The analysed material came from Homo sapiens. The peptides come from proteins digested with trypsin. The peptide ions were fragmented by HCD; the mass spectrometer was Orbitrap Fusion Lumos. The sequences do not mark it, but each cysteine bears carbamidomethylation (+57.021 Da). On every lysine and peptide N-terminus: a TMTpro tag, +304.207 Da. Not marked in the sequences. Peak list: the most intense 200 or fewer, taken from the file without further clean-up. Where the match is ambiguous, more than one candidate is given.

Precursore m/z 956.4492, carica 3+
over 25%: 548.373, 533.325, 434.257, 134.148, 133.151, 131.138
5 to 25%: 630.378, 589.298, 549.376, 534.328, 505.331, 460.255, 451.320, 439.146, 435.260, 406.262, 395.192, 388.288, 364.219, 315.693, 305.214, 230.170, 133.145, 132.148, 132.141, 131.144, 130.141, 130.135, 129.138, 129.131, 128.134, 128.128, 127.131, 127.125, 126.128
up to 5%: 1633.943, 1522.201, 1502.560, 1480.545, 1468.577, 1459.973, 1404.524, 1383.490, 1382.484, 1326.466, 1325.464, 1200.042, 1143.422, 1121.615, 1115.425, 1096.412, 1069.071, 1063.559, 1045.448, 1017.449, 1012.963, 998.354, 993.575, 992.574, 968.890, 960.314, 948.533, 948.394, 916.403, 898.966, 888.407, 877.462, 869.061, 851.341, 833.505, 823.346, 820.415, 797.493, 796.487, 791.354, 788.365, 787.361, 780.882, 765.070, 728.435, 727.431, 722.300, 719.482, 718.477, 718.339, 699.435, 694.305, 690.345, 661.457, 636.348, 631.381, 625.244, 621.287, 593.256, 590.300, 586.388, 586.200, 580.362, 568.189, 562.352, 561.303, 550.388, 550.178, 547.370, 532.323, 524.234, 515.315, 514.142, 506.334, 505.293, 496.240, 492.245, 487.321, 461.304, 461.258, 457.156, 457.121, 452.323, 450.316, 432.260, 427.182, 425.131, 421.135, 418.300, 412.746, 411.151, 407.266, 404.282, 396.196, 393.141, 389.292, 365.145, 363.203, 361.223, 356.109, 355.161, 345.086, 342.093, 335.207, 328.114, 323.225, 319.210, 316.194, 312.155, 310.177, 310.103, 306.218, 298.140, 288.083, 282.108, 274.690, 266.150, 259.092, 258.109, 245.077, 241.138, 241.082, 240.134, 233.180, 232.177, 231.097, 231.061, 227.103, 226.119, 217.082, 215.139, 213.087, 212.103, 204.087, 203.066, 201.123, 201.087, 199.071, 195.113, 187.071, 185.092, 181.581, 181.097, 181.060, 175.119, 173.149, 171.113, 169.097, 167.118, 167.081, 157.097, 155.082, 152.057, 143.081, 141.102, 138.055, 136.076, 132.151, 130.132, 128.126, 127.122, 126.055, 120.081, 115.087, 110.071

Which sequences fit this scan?
#1 EVPPPPAEES(ph)EEEDDDGLPK (confident)

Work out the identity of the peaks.
reporter (126.128) | reporter (127.122) | reporter (127.125) | reporter (127.131) | reporter (128.126) | reporter (128.128) | reporter (128.134) | reporter (129.131) | reporter (129.138) | reporter (130.132) | reporter (130.135) | reporter (130.141) | reporter (131.138) | reporter (131.144) | reporter (132.141) | reporter (132.148) | reporter (132.151) | reporter (133.145) | reporter (133.151) | reporter (134.148) | int(PA-CO) (141.102) | int(PP-CO) (167.118) | int(PA) (169.097) | int(GL) (171.113) | int(PP) (195.113) | int(AE) (201.087) | int(DD-CO) (203.066) | int(ED-CO) (217.082) | int(DD) (231.061) | int(EE-CO) (231.097) | int(EE-H2O) (241.082) | int(ED) (245.077) | int(EE) (259.092) | int(PPA) (266.150) | y2^2 (274.690) | int(DDG) (288.083) | int(PAE) (298.140) | intact tag (305.214) | intact tag M+1 (306.218) | int(PPPA) (363.203) | int(PPAE) (395.192) | int(PPAE) M+1 (396.196) | a1 (406.262) | a1 M+1 (407.266) | int(PAEE) (427.182) | b1 (434.257) | b1 M+1 (435.260) | y1 (451.320) | y1 M+1 (452.323) | int(PPPPA) (460.255) | int(PPPPA) M+1 (461.258) | int(PPPAE) (492.245) | a2 (505.331) | a2 M+1 (506.334) | b2-H2O (515.315) | int(PPAEE) (524.234) | b2 (533.325) | b2 M+1 (534.328) | y2 (548.373) | y2 M+1 (549.376) | int(PPPPAE) (589.298) | int(PPPPAE) M+1 (590.300) | int(PPPAEE) (621.287) | b3 (630.378) | b3 M+1 (631.381) | y3 (661.457) | a4 (699.435) | y4 (718.477) | y4 M+1 (719.482) | b4 (727.431) | b4 M+1 (728.435) | y5 (833.505) | y6 (948.533) | b7 (992.574) | b7 M+1 (993.575) | y7 (1063.559) | b8 (1121.615)

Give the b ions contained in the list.
b1, b2, b3, b4, b7 and b8.

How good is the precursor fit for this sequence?
The theoretical m/z is 956.4504, which gives an error of -1.3 ppm.